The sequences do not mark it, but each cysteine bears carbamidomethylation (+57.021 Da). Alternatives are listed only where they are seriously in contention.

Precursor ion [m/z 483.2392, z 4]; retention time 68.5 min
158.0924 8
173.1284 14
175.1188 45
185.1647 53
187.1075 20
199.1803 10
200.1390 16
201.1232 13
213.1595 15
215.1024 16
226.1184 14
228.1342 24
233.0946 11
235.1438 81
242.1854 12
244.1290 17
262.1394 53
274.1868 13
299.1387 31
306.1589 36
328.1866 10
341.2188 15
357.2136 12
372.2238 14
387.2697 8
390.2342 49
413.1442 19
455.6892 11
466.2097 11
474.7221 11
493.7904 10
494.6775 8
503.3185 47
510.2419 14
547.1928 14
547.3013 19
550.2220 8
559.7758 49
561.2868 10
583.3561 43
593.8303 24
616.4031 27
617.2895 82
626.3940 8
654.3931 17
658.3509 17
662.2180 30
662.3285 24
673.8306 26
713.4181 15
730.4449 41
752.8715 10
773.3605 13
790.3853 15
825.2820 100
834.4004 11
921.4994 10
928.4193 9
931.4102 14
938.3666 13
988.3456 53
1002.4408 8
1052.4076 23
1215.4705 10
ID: VYYDRDCDINLIKDK
P(correct): 99%
Other possibilities: none found
Modifications: only the fixed ones
Elemental formula: C84H132N22O28S
Calculated mass: 1928.9302 Da
Precursor mass error: -1.3 ppm
Explained intensity: 29%
Backbone bonds with an ion: 7 of 14
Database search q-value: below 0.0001
Source protein: Ketol-acid reductoisomerase (NADP(+)) (ilvC, Q5LTP7)
Residues: 3-17
Species: Ruegeria pomeroyi
Precursor neutral mass: 1928.928 Da
Residues the ladder does not order: V1-Y2, D4-I9, D14-K15
Annotated peaks: {"187.1075": "y3-NH3^2", "235.1438": "a2", "244.1290": "y2-H2O", "262.1394": "y2", "341.2188": "int INL", "357.2136": "y6-NH3^2", "372.2238": "y3-H2O", "390.2342": "y3", "503.3185": "y4", "547.1928": "int DRDC", "550.2220": "int YDRD", "616.4031": "y5", "713.4181": "y6-NH3", "730.4449": "y6", "752.8715": "y12^2", "834.4004": "y13^2"}

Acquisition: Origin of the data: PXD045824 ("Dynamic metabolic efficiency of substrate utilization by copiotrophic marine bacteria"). Species in the dataset: Alteromonas macleodii and Ruegeria pomeroyi DSS-3. Recorded for this sample: strain: DSS-3; material: cells; medium: glucose + acetate. Protein cleavage by trypsin. Which instrument? Orbitrap Fusion.